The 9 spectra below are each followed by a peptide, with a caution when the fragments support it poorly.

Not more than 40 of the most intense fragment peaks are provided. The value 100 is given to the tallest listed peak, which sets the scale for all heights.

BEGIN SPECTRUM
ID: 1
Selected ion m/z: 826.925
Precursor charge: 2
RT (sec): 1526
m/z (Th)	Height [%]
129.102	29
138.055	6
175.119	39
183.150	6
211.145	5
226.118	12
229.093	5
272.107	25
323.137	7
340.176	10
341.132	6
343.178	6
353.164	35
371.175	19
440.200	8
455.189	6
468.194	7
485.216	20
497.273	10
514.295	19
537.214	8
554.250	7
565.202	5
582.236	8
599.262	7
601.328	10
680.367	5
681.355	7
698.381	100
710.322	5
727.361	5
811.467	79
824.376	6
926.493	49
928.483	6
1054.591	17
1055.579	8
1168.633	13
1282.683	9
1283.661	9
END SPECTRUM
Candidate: C[Pyro-carbamidomethyl]KVNNKDLPSPIER (75%)
Matched peaks:
  175.119 y1
  183.150 int LP-CO
  211.145 int LP
  229.093 int NN
  272.107 b2
  343.178 a3
  353.164 b3-H2O
  371.175 b3
  468.194 b4-NH3
  485.216 b4
  497.273 y4-NH3
  514.295 y4
  582.236 b5-NH3
  599.262 b5
  601.328 y5
  680.367 y6-H2O
  681.355 y6-NH3
  698.381 y6
  710.322 b6-NH3
  727.361 b6
  811.467 y7
  824.376 b7-H2O
  926.493 y8
  1054.591 y9
  1168.633 y10
  1282.683 y11

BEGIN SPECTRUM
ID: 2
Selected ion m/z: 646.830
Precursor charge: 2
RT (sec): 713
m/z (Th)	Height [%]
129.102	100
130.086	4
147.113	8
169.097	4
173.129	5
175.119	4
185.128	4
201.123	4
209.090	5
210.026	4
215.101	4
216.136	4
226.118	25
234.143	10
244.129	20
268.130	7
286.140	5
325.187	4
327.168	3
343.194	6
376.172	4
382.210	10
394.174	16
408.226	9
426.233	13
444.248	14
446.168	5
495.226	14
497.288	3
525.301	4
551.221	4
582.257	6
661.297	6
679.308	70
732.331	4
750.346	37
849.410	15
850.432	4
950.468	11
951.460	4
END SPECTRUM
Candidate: VDKTVAPSTC[Carbamidomethyl]SK (99%)
Elemental formula: C53H93N15O20S
Intensity explained: 84%
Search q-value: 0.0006
Stretches of unproven order: V1-D2
Matched peaks:
  129.102 y1-H2O
  130.086 y1-NH3
  147.113 y1
  169.097 int AP
  173.129 int TV-CO
  201.123 int TV
  215.101 b2
  216.136 y2-H2O
  234.143 y2
  244.129 int DK
  268.130 int PST-H2O
  286.140 int PST
  325.187 b3-H2O
  343.194 b3
  376.172 y3-H2O
  394.174 y3
  426.233 b4-H2O
  444.248 b4
  446.168 int PSTC[Carbamidomethyl]
  495.226 y4
  525.301 b5-H2O
  582.257 y5
  661.297 y6-H2O
  679.308 y6
  732.331 y7-H2O
  750.346 y7
  849.410 y8
  950.468 y9

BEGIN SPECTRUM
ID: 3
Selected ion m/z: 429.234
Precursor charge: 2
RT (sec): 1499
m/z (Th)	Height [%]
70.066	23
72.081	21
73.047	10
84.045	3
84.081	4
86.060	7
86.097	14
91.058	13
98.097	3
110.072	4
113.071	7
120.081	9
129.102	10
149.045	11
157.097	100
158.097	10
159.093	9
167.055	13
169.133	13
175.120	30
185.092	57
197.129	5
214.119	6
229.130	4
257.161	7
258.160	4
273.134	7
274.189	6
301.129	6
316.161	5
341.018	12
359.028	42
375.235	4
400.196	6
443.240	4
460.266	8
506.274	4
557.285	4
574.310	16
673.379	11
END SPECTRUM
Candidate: [Delta:H(2)C(2)]-SAVNRER (80%)
Matched peaks:
  72.081 imm(V)
  84.045 imm(E-H2O)
  86.060 a1
  157.097 a2
  175.120 y1
  185.092 b2
  214.119 int VN
  400.196 int NRE
  443.240 y3-NH3
  460.266 y3
  557.285 y4-NH3
  574.310 y4
  673.379 y5

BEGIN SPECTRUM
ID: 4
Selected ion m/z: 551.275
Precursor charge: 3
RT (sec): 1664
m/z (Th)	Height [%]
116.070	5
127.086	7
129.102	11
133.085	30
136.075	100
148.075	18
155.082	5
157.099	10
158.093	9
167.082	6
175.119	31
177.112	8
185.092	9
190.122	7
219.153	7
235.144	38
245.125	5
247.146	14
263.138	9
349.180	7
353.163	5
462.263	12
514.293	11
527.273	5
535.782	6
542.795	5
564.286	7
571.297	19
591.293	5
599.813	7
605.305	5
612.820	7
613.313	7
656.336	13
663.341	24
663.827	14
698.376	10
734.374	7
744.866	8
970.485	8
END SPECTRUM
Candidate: VYTM[Oxidation]GPPRE[Methyl]ELSSR (40%); alternatively VYTM[Oxidation]GPPREE[Methyl]LSSR (40%)
Matched peaks (first sequence):
  127.086 int GP-CO
  136.075 imm(Y)
  155.082 int GP
  158.093 y1-NH3
  175.119 y1
  235.144 a2
  245.125 b2-H2O
  263.138 b2
  349.180 y3
  462.263 y4
  542.795 y9++
  571.297 y10++
  734.374 y6
  970.485 y8-NH3

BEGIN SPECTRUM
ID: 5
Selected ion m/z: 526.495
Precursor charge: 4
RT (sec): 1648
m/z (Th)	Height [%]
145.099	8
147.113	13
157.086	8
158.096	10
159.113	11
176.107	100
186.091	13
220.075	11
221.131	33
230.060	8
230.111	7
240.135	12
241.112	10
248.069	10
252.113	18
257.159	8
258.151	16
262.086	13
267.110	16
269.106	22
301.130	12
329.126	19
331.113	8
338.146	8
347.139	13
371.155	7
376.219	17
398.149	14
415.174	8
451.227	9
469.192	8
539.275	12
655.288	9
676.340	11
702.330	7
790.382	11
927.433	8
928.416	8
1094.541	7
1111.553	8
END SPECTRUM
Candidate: FTC[Carbamidomethyl]SVMHEALHNHYTQK (90%)
Elemental formula: C91H135N27O27S2
Intensity explained: 36%
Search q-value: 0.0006
Stretches of unproven order: F1-E8, A9-L10, T15-Q16
Matched peaks:
  147.113 y1
  221.131 a2
  257.159 y2-H2O
  329.126 int C[Carbamidomethyl]SV-H2O
  338.146 int HEA
  347.139 int C[Carbamidomethyl]SV
  376.219 y3
  398.149 int MHE
  415.174 int NHY
  451.227 int HEAL
  539.275 y4
  676.340 y5
  790.382 y6
  927.433 y7
  1094.541 y9-NH3
  1111.553 y9

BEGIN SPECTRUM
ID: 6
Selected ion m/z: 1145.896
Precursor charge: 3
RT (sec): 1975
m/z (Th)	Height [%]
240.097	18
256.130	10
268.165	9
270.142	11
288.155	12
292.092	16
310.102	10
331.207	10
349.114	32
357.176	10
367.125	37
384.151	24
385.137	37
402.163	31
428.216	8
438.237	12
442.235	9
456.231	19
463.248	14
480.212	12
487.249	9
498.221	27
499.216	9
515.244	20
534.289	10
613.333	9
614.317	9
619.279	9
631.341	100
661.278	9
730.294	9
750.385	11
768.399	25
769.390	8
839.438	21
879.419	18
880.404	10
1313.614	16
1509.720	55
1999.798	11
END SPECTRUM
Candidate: [Acetyl]-QSSGLYSLSSVVSVTSSSQPVTC[Carbamidomethyl]NVAHPATNTK (35%)
Matched peaks:
  240.097 b2-H2O
  270.142 int PAT
  288.155 int SLS
  384.151 b4-H2O
  385.137 b4-NH3
  402.163 b4
  463.248 y4
  487.249 a5
  498.221 b5-NH3
  515.244 b5
  534.289 y5
  613.333 y6-H2O
  614.317 y6-NH3
  631.341 y6
  661.278 b6-NH3
  750.385 y7-H2O
  768.399 y7
  839.438 y8
  1313.614 y12
  1509.720 y14

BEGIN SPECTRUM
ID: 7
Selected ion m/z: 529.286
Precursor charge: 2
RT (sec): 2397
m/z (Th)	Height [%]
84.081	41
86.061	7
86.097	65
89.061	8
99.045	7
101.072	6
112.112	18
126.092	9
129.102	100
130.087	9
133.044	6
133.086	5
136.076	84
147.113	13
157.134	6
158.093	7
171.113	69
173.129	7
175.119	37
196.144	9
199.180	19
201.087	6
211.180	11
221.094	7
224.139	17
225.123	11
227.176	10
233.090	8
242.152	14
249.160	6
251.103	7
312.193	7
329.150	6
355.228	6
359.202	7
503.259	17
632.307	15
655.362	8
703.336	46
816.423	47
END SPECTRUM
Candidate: [Acetyl]-AKLAEQAER (80%)
Matched peaks:
  84.081 imm(K-NH3)
  86.061 a1
  86.097 imm(L/I)
  101.072 imm(Q)
  158.093 y1-NH3
  175.119 y1
  224.139 b2-H2O
  225.123 b2-NH3
  242.152 b2
  355.228 b3
  503.259 y4
  632.307 y5
  703.336 y6
  816.423 y7

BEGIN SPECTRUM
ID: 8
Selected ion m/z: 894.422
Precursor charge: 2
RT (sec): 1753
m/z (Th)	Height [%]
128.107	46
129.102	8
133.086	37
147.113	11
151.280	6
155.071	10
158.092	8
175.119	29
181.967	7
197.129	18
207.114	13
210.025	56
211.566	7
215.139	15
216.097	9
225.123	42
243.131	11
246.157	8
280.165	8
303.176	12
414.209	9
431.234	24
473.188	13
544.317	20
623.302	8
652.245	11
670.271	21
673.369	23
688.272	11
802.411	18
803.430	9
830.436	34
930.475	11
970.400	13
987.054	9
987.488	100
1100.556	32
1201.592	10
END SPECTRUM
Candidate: [Acetyl]-LSDDNTIGQEEIQQR (90%)
Elemental formula: C72H118N22O31
Intensity explained: 61%
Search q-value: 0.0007
Stretches of unproven order: L1-S2, N5-T6
Matched peaks:
  128.107 a1
  158.092 y1-NH3
  175.119 y1
  215.139 a2
  216.097 int NT
  225.123 b2-H2O
  243.131 b2
  303.176 y2
  414.209 y3-NH3
  431.234 y3
  473.188 b4
  544.317 y4
  670.271 b6-H2O
  673.369 y5
  688.272 b6
  802.411 y6
  930.475 y7
  987.488 y8
  1100.556 y9

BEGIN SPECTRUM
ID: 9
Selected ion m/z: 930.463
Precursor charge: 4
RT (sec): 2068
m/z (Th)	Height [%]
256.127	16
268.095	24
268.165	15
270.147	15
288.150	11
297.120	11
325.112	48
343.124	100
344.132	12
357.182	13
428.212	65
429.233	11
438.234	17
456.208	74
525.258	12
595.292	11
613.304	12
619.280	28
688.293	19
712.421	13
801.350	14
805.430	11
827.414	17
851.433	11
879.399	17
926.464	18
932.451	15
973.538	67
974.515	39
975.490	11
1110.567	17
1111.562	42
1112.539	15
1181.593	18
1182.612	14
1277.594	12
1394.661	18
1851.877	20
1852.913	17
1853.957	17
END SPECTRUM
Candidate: Q[Ammonia-loss]SSGLYSLSSVVSVTSSSQPVTC[Carbamidomethyl]NVAHPATNTKVDK (25%); alternatively QSSGLYSLSSVVSVTSSSQ[Ammonia-loss]PVTC[Carbamidomethyl]NVAHPATNTKVDK (10%)
Matched peaks (first sequence):
  268.095 b3-H2O
  325.112 b4-H2O
  343.124 b4
  428.212 a5
  456.208 b5
  619.280 b6
  688.293 b7-H2O
  805.430 y7
  926.464 y17++
  973.538 y9
  1112.539 y21-NH3++

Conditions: organism=Mus musculus. Proteolysis was carried out with trypsin. Peptides were fragmented with HCD and the spectra were recorded on LTQ Orbitrap Velos.